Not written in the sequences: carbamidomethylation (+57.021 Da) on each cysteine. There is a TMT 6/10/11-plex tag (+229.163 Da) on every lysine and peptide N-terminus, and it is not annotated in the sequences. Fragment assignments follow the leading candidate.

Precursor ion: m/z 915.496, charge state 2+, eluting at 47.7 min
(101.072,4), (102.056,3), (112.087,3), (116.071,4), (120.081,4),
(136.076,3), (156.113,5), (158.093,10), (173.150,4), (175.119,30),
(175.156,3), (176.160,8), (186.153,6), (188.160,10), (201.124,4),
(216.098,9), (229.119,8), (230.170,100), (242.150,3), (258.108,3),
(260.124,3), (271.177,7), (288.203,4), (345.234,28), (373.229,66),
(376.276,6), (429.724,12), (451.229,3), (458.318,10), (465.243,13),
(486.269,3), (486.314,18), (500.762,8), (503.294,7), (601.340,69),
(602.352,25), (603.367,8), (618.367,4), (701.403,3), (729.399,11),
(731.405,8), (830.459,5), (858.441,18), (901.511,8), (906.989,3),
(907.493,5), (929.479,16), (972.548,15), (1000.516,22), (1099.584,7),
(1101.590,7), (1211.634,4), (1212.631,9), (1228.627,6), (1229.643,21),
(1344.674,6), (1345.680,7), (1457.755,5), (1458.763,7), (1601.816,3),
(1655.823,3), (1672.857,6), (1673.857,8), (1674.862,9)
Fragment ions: 175.12 is y(1), 288.20 is y(2), 503.29 is y(4), 731.41 is y(6), 901.51 is y(8), 972.55 is y(9), 1101.59 is y(10), 1229.64 is y(11), 1344.67 is y(12), 1457.76 is y(13), 373.23 is b(1), 486.31 is b(2), 601.34 is b(3), 729.40 is b(4), 858.44 is b(5), 929.48 is b(6), 1000.52 is b(7), 1099.58 is b(8), 1228.63 is b(9), 158.09 is y(1)-NH3, 271.18 is y(2)-NH3, 486.27 is y(4)-NH3, 1211.63 is y(11)-H2O, 1212.63 is y(11)-NH3, 345.23 is a(1), 458.32 is a(2), 701.40 is a(4), 906.99 is precursor-NH3²⁺, 201.12 is internal-ID-CO, 216.10 is internal-SQ, 229.12 is internal-ID, 242.15 is internal-QL, 258.11 is internal-QE, 101.07 is Q immonium, 102.06 is E immonium, 112.09 is R-NH3 immonium, 230.17 is cleaved tag, 907.49 is precursor-NH3²⁺+i, 1345.68 is y(12)+i, 1458.76 is y(13)+i
Shortlist:
* E(+14.02)IDQEAAVEVSQLR	very likely, 90%
Modifications: methylation on E1
Formula: C75[13C]4H133N20[15N]O28
Calculated mass: 1828.9733 Da
Protein: Cytochrome b-c1 complex subunit Rieske, mitochondrial (Uqcrfs1, Q9CR68)
Position in protein: 183-196
Observed mass: 1828.977 Da
Order not shown by the fragments: S11-Q12

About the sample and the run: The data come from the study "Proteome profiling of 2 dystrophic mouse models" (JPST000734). Material from Mus musculus was analysed. Recorded for this sample: strain: C57BL/6 background; material: tibialis anterior muscle; health: mixed: healthy and Duchenne muscular dystrophy models; multiplexed genotypes: wild type, mdx, mdx52 (3 mice each); fraction: IEF fraction 24. Digest: trypsin. Precursors were fragmented using HCD; instrument: Q Exactive.